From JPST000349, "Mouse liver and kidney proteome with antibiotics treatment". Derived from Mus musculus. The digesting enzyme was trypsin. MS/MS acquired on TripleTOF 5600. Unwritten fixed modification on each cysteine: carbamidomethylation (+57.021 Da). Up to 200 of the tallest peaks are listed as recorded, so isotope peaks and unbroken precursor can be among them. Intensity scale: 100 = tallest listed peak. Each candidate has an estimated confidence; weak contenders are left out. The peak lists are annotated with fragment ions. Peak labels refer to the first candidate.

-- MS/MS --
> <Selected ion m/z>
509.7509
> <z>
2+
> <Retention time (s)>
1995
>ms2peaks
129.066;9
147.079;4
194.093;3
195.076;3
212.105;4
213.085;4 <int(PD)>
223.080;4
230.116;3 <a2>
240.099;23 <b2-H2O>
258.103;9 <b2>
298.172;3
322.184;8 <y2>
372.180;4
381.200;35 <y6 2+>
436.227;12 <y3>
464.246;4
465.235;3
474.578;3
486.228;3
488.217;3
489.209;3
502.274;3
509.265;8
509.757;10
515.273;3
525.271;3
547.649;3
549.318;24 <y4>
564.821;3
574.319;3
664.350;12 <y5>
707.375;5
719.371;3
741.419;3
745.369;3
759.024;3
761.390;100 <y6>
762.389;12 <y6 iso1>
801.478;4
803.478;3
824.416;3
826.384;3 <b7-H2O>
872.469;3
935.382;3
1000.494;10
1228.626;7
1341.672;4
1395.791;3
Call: EQPDLNFR
Estimated probability: 99%
Mods: none
Molecular formula: C44H67N13O15
Theoretical neutral mass: 1017.4880 Da
Precursor mass error: -0.7 ppm
Cleavages seen: 5 of 7